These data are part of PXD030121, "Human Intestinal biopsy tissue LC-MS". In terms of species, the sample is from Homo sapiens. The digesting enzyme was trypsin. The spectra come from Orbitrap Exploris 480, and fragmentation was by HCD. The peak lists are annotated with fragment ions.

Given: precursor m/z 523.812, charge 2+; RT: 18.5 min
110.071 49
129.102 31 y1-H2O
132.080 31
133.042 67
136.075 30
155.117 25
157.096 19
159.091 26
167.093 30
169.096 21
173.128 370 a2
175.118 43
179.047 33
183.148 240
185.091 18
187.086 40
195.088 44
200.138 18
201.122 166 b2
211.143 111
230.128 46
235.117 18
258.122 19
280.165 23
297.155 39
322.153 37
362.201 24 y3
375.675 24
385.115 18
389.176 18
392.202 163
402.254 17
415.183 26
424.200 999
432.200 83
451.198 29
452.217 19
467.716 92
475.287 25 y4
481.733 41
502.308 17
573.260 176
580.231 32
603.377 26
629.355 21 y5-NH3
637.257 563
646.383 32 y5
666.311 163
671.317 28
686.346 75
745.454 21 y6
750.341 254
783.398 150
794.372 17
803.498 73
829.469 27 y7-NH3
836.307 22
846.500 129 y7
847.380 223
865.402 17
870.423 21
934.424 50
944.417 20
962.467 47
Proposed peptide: TVTVK[Carbamyl]ISQK (75%)
Measured neutral mass: 1045.609 Da